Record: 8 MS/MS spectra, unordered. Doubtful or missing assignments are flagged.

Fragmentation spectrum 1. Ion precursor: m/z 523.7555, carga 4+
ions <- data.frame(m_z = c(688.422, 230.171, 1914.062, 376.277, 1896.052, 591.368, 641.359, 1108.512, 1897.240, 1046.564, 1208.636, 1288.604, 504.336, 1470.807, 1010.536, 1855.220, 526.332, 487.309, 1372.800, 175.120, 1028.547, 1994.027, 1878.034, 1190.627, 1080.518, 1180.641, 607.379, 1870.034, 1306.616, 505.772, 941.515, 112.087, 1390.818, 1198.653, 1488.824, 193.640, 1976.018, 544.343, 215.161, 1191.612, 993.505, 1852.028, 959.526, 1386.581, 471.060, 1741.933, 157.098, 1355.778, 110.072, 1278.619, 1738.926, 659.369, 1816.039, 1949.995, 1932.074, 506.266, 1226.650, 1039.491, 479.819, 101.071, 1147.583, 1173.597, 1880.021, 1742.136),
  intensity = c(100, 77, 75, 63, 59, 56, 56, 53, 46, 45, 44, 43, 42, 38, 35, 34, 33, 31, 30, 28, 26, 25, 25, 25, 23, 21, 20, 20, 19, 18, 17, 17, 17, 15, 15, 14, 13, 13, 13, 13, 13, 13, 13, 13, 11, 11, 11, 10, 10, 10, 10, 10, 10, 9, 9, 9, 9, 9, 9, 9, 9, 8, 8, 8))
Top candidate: (+229.16)-RASDGSRS(+79.97)PT(+79.97)PSQK(+229.16)
Reliability: 0.70
Lower-ranked matches: (+229.16)-RASDGS(+79.97)RS(+79.97)PTPSQK(+229.16), 0.20; (+229.16)-RASDGS(+79.97)RSPT(+79.97)PSQK(+229.16), 0.10
The peaks do not settle the modification site.
Protein match: E3 ubiquitin-protein ligase PDZRN3 (PDZRN3, Q9UPQ7); Precursor neutral mass: 2090.993 Da
Identified fragments for the leading candidate:
688.42	y4
230.17	cleaved tag
376.28	y1
591.37	y3
641.36	b4-H2O
1108.51	b8-H2O
504.34	y2
526.33	b3-H2O
487.31	y2-NH3
1028.55	b8-H3PO4
1306.62	b10-H3PO4
941.52	b7-H2O
112.09	imm(R-NH3)
193.64	b1^2+
544.34	b3
1191.61	y8-H3PO4
959.53	b7
1386.58	b10-H2O
659.37	b4
101.07	imm(Q)

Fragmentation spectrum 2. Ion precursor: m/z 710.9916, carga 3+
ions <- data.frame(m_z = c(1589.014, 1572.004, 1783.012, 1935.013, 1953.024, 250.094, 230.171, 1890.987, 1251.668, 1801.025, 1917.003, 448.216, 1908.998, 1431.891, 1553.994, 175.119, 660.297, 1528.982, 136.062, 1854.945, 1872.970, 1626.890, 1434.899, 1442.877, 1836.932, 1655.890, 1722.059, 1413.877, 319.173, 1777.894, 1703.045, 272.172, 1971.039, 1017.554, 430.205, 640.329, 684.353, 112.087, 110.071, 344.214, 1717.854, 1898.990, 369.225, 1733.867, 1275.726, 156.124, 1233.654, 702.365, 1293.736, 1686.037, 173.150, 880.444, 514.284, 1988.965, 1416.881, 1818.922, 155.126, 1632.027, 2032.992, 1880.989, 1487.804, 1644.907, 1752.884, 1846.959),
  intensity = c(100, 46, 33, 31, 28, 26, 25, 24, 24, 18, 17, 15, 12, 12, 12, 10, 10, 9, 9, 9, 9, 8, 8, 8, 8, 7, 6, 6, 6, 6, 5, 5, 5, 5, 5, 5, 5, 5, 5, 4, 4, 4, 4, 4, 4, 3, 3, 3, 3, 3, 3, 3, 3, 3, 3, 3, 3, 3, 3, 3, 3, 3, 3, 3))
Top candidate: (+229.16)-NTS(+79.97)TS(+79.97)PHK(+229.16)PDEGSR
Reliability: 0.35
Lower-ranked matches: (+229.16)-NT(+79.97)STS(+79.97)PHK(+229.16)PDEGSR, 0.35; (+229.16)-NTST(+79.97)S(+79.97)PHK(+229.16)PDEGSR, 0.10
The peaks do not settle the modification site.
Protein match: Transcription factor SOX-6 (SOX6, P35712); Precursor neutral mass: 2129.953 Da
Identified fragments for the leading candidate:
230.17	cleaved tag
1251.67	y9
448.22	y4
175.12	y1
660.30	y6
319.17	y3
1017.55	y7
430.21	y4-H2O
112.09	imm(R-NH3)
110.07	imm(H)
344.21	b1
1233.65	y9-H2O
514.28	b3-H3PO4

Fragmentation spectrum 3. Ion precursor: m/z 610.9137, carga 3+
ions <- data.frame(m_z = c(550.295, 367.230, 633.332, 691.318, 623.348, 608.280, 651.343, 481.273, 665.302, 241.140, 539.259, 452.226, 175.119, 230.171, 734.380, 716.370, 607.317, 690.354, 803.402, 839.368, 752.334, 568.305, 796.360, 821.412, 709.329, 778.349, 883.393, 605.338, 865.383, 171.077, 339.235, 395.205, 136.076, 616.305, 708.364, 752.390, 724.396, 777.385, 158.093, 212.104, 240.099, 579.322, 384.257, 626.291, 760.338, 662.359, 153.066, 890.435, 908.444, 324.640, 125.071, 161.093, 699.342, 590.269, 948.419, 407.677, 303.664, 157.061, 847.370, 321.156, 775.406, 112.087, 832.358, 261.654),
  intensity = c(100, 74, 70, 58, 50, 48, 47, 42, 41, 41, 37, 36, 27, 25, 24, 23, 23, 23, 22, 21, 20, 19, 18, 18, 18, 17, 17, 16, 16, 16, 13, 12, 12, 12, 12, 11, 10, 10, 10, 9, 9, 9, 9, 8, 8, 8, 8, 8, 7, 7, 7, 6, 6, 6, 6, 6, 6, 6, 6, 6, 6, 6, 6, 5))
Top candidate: (+229.16)-HNSTT(+79.97)SSTS(+79.97)SGGYR
Reliability: 0.35
Lower-ranked matches: (+229.16)-HNST(+79.97)TSSTS(+79.97)SGGYR, 0.20; (+229.16)-HNSTT(+79.97)SST(+79.97)SSGGYR, 0.15; (+229.16)-HNS(+79.97)TTSSTS(+79.97)SGGYR, 0.10
The peaks do not settle the modification site.
Precursor neutral mass: 1829.719 Da
Identified fragments for the leading candidate:
550.30	b3-H2O
367.23	b1
608.28	y6-H3PO4
651.34	b4-H2O
481.27	b2
241.14	b2^2+
539.26	y5
452.23	y4
175.12	y1
230.17	cleaved tag
568.31	b3
796.36	y8-H3PO4
709.33	y7-H3PO4
883.39	y9-H3PO4
339.24	a1
395.21	y3
136.08	imm(Y)
752.39	b5-H3PO4
158.09	y1-NH3
321.16	y2-NH3
112.09	imm(R-NH3)
832.36	b5-H2O

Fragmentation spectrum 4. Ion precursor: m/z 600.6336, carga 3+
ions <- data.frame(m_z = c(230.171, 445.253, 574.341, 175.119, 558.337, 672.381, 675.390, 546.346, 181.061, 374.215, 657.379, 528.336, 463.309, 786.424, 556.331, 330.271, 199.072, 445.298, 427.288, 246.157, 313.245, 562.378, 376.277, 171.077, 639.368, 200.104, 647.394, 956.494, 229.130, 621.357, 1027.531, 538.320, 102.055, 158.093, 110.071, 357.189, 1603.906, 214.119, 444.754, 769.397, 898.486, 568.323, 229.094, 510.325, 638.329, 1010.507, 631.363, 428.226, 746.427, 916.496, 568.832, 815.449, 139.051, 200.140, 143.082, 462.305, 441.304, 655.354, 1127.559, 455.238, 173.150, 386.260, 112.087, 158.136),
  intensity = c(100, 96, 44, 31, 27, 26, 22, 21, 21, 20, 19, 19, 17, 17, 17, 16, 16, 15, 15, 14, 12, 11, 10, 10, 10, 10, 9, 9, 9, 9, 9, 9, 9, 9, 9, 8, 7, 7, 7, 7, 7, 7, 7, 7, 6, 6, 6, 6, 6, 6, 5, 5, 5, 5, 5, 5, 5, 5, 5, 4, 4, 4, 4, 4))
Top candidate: (+42.01)-SSK(+229.16)TAS(+79.97)TNNIAQAR
Reliability: 0.80
Lower-ranked matches: (+42.01)-SSK(+229.16)TAST(+79.97)NNIAQAR, 0.15
The peaks do not settle the modification site.
Protein match: Guanine nucleotide-binding protein G(I)/G(S)/G(O) subunit gamma-12 (GNG12, Q9UBI6); Precursor neutral mass: 1798.879 Da
Identified fragments for the leading candidate:
230.17	cleaved tag
445.25	y4
574.34	b3
175.12	y1
558.34	y5
672.38	y6
675.39	b4
546.35	a3
374.22	y3
657.38	b4-H2O
786.42	y7
556.33	b3-H2O
199.07	b2-H2O
445.30	internal SK(+229.16)
427.29	internal SK(+229.16)-H2O
246.16	y2
200.10	internal AQ
647.39	a4
956.49	y9-H3PO4
229.13	y2-NH3
1027.53	y10-H3PO4
102.06	a1
158.09	y1-NH3
357.19	y3-NH3
769.40	y7-NH3
229.09	internal NN
428.23	y4-NH3
746.43	b5
916.50	b7-H3PO4
815.45	b6-H3PO4
655.35	y6-NH3
112.09	imm(R-NH3)

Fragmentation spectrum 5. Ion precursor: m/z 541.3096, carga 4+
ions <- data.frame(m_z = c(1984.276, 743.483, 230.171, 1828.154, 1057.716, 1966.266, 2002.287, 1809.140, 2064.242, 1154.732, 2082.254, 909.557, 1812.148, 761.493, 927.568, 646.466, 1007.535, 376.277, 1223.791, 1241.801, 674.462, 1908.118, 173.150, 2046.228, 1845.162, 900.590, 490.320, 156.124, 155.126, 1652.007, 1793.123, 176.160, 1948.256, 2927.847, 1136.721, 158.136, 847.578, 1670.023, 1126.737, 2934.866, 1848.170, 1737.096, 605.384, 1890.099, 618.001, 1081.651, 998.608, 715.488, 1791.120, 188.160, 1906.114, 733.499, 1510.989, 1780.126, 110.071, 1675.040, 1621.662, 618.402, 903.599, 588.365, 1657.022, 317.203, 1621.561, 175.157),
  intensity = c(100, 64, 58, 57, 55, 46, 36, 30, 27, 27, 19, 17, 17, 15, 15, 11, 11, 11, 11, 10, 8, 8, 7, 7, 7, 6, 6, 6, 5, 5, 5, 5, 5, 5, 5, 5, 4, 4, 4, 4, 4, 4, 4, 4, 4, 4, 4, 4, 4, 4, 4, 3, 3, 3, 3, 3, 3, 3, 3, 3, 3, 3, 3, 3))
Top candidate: (+229.16)-SK(+229.16)S(+79.97)PS(+79.97)PLK(+229.16)NK(+229.16)
Reliability: 0.99
PTMs: a TMT 6/10/11-plex tag on the N-terminus, a TMT 6/10/11-plex tag on K2, phosphorylation on S3, phosphorylation on S5, a TMT 6/10/11-plex tag on K8 and a TMT 6/10/11-plex tag on K10; Protein match: Pre-mRNA cleavage complex 2 protein Pcf11 (PCF11, O94913); Precursor neutral mass: 2161.209 Da
Identified fragments:
743.48	b3-H3PO4
230.17	cleaved tag
1057.72	y5
646.47	a2
1007.54	b5-H3PO4
376.28	y1
1223.79	y7-H3PO4
674.46	b2
490.32	y2
847.58	y3
1126.74	y6-H3PO4
317.20	b1

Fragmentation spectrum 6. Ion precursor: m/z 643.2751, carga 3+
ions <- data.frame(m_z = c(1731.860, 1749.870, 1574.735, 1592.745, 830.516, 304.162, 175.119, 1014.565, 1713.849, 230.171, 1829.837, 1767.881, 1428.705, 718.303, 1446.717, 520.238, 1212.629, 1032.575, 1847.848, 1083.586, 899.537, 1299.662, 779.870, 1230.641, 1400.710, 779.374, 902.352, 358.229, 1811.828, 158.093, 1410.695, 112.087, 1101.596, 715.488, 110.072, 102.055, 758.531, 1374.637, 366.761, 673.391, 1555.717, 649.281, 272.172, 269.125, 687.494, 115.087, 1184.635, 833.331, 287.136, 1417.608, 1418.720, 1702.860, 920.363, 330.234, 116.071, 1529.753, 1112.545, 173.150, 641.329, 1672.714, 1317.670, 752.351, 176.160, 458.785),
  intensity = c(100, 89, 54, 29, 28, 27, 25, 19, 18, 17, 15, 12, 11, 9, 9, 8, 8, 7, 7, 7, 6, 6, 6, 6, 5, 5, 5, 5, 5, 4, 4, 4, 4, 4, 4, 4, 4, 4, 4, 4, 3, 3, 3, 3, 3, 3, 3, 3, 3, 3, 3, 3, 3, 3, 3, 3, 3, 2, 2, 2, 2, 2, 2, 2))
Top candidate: (+229.16)-QK(+229.16)DS(+79.97)DS(+79.97)ESEER
Reliability: 0.95
Lower-ranked matches: (+229.16)-QK(+229.16)DS(+79.97)DSES(+79.97)EER, 0.05
The peaks do not settle the modification site.
PTMs: a TMT 6/10/11-plex tag on the N-terminus, a TMT 6/10/11-plex tag on K2, phosphorylation on S4 and phosphorylation on S6; Protein match: Protein IWS1 homolog (IWS1, Q96ST2); Precursor neutral mass: 1926.803 Da
Identified fragments for the leading candidate:
830.52	b3
304.16	y2
175.12	y1
1014.57	b5-H3PO4
230.17	cleaved tag
718.30	y6-H3PO4
520.24	y4
899.54	b4-H3PO4
358.23	b1
158.09	y1-NH3
112.09	imm(R-NH3)
715.49	b2
102.06	imm(E)
649.28	y5
687.49	a2
833.33	y7-H3PO4
287.14	y2-NH3
330.23	a1
1112.55	b5

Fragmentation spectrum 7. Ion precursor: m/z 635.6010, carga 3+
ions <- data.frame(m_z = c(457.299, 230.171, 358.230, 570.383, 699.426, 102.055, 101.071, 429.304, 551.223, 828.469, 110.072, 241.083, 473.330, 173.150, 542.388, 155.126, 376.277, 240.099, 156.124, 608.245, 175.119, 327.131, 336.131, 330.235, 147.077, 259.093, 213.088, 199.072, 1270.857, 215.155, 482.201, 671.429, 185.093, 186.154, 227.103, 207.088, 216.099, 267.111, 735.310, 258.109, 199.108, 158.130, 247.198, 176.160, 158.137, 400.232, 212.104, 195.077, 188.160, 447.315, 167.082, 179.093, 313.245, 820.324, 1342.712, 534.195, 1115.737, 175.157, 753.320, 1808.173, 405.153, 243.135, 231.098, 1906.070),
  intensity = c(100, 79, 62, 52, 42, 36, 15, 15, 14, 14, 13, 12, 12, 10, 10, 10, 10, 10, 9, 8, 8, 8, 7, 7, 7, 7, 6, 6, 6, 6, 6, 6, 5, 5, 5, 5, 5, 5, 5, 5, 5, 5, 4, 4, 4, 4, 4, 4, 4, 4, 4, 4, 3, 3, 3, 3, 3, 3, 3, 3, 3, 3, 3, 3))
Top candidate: (+229.16)-QVIEEQTTS(+79.97)HES(+79.97)Q
Reliability: 0.40
Lower-ranked matches: (+229.16)-QVIEEQTT(+79.97)SHES(+79.97)Q, 0.25; (+229.16)-QVIEEQT(+79.97)TSHES(+79.97)Q, 0.20
The peaks do not settle the modification site.
Protein match: MAP kinase-activated protein kinase 5 (MAPKAPK5, Q8IW41); Precursor neutral mass: 1903.781 Da
Identified fragments for the leading candidate:
457.30	b2
230.17	cleaved tag
358.23	b1
570.38	b3
699.43	b4
102.06	imm(E)
101.07	imm(Q)
429.30	a2
828.47	b5
110.07	imm(H)
241.08	internal EE-H2O
542.39	a3
240.10	internal EQ-H2O
330.24	a1
147.08	y1
259.09	internal EE
482.20	y4-H3PO4
671.43	a4
216.10	y2-H3PO4
267.11	internal HE
258.11	internal EQ
243.14	internal IE
231.10	internal EE-CO

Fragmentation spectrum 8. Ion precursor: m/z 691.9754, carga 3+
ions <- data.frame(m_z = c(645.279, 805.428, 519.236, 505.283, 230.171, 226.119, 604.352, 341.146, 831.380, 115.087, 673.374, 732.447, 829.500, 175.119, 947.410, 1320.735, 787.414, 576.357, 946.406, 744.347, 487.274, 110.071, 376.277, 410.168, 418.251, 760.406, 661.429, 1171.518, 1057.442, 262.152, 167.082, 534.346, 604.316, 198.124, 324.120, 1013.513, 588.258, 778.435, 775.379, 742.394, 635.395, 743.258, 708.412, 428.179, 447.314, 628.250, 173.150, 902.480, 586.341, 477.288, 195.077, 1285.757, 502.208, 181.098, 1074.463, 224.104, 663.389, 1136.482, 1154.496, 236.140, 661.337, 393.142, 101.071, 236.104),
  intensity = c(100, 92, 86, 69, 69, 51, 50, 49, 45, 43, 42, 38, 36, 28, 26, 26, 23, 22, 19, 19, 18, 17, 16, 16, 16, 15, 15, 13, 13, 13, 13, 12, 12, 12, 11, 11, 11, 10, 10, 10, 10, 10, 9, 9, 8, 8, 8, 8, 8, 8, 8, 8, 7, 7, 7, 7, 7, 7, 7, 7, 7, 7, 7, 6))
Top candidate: (+229.16)-TSSVSNPQDSVGS(+79.97)PC(+57.02)SR
Reliability: 0.99
PTMs: a TMT 6/10/11-plex tag on the N-terminus, phosphorylation on S13 and carbamidomethylation on C15; Protein match: Paxillin (PXN, P49023); Precursor neutral mass: 2072.904 Da
Identified fragments:
645.28	y6-H3PO4
805.43	b6
519.24	y4
505.28	b3
230.17	cleaved tag
226.12	internal PQ
604.35	b4
341.15	internal PQD
831.38	y8-H3PO4
673.37	b5-H2O
175.12	y1
787.41	b6-H2O
576.36	a4
946.41	y9-H3PO4
744.35	y7-H3PO4
487.27	b3-H2O
418.25	b2
1171.52	y11-H3PO4
262.15	y2
198.12	internal PQ-CO
1013.51	b8-NH3
588.26	y5-H3PO4
743.26	y6
428.18	internal PQDS
902.48	b7
586.34	b4-H2O
477.29	a3
502.21	y4-NH3
1074.46	y10-H3PO4
101.07	imm(Q)

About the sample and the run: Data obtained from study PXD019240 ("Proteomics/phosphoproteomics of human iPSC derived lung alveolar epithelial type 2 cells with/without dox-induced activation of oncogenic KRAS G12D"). The sample is from Homo sapiens. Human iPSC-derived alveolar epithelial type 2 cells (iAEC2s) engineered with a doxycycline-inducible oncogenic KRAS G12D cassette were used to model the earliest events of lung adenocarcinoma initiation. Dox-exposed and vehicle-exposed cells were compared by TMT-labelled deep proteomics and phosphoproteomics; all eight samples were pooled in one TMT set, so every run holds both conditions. Digestion protease: trypsin. The spectra were recorded on Q Exactive HF-X. Note that fragments of known charge are reported as if singly charged.